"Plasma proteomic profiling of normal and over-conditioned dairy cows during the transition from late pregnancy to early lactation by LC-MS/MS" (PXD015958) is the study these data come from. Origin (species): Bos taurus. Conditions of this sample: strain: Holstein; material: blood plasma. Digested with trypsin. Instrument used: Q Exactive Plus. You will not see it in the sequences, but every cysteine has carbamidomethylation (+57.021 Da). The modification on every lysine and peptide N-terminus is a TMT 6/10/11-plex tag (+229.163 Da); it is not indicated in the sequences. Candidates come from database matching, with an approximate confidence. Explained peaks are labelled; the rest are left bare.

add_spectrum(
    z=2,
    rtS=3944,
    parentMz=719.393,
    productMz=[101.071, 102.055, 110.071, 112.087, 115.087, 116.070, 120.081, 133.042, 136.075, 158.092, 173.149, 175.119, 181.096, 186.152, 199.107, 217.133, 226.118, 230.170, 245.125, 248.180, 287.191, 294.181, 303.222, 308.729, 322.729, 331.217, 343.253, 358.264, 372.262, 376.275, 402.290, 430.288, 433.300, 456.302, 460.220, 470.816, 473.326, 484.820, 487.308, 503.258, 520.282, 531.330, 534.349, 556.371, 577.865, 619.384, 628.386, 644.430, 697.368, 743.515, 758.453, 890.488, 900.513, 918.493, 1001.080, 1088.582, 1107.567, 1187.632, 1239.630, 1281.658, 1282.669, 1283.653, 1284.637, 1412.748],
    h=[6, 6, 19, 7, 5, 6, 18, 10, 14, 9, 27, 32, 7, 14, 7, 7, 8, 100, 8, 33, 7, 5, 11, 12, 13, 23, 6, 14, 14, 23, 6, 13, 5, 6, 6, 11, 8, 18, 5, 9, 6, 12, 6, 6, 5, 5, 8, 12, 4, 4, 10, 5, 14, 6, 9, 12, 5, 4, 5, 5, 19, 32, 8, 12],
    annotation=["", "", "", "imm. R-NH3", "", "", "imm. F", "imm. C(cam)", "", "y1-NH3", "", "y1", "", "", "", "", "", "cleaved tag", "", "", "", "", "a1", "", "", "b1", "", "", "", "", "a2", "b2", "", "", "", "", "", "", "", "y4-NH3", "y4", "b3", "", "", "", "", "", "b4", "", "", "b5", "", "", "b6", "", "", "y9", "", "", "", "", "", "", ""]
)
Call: TVTINCPFTR
Reliability: confident, 99%
Modified residues: only the fixed ones
Molecular formula: C60[13C]4H105N16[15N]O18S
Calculated monoisotopic mass: 1436.7649 Da
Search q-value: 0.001
Taxon: Bos taurus
Stretches of unproven order: P7-T9